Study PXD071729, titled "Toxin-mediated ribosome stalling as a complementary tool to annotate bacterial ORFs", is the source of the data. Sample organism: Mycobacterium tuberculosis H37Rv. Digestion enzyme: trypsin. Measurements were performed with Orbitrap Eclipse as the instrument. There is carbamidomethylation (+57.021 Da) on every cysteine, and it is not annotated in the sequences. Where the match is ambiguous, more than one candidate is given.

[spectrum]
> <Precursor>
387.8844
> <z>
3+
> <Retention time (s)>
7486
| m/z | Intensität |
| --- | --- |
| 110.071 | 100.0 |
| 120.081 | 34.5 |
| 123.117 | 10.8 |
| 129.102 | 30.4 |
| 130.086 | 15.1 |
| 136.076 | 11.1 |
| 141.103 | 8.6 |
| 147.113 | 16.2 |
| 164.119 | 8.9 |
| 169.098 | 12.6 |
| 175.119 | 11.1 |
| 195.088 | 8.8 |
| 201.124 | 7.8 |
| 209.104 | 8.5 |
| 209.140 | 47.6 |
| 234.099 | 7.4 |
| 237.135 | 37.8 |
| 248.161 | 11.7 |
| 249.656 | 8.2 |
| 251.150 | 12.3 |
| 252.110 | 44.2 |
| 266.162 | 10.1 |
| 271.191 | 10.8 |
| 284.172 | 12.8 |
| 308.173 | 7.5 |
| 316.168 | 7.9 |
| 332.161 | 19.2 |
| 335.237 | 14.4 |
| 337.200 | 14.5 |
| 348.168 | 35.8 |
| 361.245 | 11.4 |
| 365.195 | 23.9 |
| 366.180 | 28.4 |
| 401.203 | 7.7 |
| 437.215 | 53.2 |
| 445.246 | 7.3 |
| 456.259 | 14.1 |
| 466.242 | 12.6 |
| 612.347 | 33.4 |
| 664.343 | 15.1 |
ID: HVEALGGHLTK (prob. 99%)
Modified residues: none; Elemental formula: C51H84N16O15; Monoisotopic mass: 1160.6302 Da; Precursor error: +1.0 ppm; Share of listed intensity explained: 70%; Cleavages seen: 8 of 10; Measured neutral mass: 1160.631 Da; Residues the ladder does not order: H1-V2
Identified fragments:
| m/z | ion |
|---|---|
| 110.07 | immonium H |
| 129.10 | y1-H2O+ |
| 130.09 | y1-NH3+ |
| 147.11 | y1+ |
| 195.09 | int GH |
| 209.14 | a2+ |
| 237.14 | b2+ |
| 248.16 | y2+ |
| 249.66 | y4++ |
| 251.15 | int HL |
| 252.11 | int GGH |
| 266.16 | y8+++ |
| 308.17 | int GHL |
| 348.17 | b3-H2O+ |
| 361.25 | y3+ |
| 365.20 | int LGGH |
| 366.18 | b3+ |
| 401.20 | b8++ |
| 437.22 | b4+ |
| 612.35 | y6+ |
| 664.34 | b7+ |